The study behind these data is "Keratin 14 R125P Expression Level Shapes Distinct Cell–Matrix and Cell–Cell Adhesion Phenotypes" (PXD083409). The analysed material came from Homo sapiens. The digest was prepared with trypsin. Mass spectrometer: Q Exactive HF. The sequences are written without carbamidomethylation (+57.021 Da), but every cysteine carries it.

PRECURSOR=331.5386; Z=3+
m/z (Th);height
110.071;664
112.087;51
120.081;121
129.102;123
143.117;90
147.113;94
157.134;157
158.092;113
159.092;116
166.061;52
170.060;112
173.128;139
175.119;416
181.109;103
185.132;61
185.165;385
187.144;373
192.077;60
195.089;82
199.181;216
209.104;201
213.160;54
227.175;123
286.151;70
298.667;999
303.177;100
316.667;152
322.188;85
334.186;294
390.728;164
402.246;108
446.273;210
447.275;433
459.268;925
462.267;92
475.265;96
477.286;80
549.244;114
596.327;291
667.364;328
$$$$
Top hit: VLLAHGVGAR, probable
Modified residues: none; Chemical formula: C44H77N15O11; Precursor error: +1.3 ppm; Matched intensity: 73%
Peak identities: 298.667 y6²⁺; 459.268 y5; 110.071 immonium H; 447.275 y9²⁺; 175.119 y1; 185.165 a2; 667.364 y7; 334.186 y7²⁺; 596.327 y6; 199.181 internal LL-CO; 209.104 internal AH; 390.728 y8²⁺; 227.175 internal LL; 158.092 y1-NH3; 402.246 y4; 181.109 internal AH-CO; 303.177 y3; 322.188 internal LAH; 195.089 internal HG; 286.151 y3-NH3; 213.160 b2; 112.087 immonium R-NH3